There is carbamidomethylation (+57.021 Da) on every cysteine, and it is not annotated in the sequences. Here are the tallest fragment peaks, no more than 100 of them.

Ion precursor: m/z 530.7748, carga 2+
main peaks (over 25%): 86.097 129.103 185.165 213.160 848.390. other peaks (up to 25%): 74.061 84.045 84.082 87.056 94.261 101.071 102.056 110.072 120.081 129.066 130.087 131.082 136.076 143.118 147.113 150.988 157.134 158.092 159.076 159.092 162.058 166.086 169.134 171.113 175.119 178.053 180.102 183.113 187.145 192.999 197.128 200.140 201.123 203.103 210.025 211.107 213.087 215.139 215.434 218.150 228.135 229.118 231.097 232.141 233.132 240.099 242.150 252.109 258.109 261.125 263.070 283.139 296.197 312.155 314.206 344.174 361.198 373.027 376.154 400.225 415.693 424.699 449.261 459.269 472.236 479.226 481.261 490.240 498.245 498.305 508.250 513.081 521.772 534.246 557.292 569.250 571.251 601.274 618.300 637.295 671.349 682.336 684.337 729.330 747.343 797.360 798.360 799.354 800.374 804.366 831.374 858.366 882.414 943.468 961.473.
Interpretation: VLTEQEWR, firm, 99%
PTMs: none | Formula: C47H73N13O15 | Monoisotopic mass: 1059.5349 Da | Cleavages seen: 7 of 7 | Protein: Cyclin-dependent kinases regulatory subunit (Esi_0085_0076, D7G7T5) | Protein positions: 36-43 | Organism: Ectocarpus siliculosus | Precursor neutral mass: 1059.535 Da | Stretches of unproven order: none
Peaks accounted for:
74.061	imm. T
84.045	imm. E-H2O
86.097	imm. L/I
101.071	imm. Q
102.056	imm. E
158.092	y1-NH3
159.092	imm. W
175.119	y1
185.165	a2
187.145	LT-CO internal
197.128	LT-H2O internal
203.103	TE-CO internal
213.087	TE-H2O internal
213.160	b2
215.139	LT internal
231.097	TE internal
240.099	EQ-H2O internal
258.109	EQ internal
296.197	b3-H2O
314.206	b3
344.174	y2-NH3
361.198	y2
415.693	y6-H2O(2+)
424.699	y6(2+)
490.240	y3
521.772	prec-H2O(2+)
601.274	y4-NH3
618.300	y4
682.336	b6-H2O
729.330	y5-H2O
747.343	y5
848.390	y6
943.468	y7-H2O
961.473	y7

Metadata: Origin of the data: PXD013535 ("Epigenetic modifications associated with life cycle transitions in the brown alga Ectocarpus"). Sample species: Ectocarpus siliculosus. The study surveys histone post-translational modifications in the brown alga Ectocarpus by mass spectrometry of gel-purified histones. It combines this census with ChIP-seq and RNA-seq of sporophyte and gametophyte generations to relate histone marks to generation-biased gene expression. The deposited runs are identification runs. Sample details: strain: Ec32; material: histones from isolated nuclei; extract: acid-extracted histones, SDS-PAGE gel band, protease digest. Proteolysis was carried out with trypsin. Instrument = Q Exactive HF-X; fragmentation = HCD.